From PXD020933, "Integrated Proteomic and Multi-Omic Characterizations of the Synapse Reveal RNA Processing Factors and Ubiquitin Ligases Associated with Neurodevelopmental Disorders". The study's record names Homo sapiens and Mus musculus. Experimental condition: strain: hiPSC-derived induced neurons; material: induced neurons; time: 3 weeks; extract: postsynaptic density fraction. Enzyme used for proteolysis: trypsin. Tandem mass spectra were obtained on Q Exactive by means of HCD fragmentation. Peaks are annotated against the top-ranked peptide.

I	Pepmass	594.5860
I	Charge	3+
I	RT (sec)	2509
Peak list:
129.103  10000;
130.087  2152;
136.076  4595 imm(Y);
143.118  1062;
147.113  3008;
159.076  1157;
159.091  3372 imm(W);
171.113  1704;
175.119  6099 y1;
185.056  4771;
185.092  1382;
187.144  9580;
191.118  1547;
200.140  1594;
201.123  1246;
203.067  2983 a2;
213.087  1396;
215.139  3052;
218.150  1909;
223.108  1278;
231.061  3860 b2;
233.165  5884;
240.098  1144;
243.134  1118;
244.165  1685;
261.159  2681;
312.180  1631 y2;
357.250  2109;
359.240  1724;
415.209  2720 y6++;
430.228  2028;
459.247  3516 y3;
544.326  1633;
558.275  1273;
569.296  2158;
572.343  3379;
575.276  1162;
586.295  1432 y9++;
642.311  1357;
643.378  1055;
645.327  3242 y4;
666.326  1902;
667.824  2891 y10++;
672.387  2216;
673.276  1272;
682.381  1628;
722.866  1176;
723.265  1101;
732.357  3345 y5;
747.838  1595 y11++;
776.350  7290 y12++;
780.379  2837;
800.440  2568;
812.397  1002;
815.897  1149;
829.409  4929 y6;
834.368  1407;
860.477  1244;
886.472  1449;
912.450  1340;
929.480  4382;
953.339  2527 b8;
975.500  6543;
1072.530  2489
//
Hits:
#1 DDGC(cam)YRGEPSWFHR (confidence 99%)
Chemical formula: C77H104N24O24S | Error: -0.8 ppm | Share of listed intensity explained: 33% | Cleavages seen: 10 of 13 | Measured neutral mass: 1780.736 Da | Order not fixed by the main ion series: R6-E8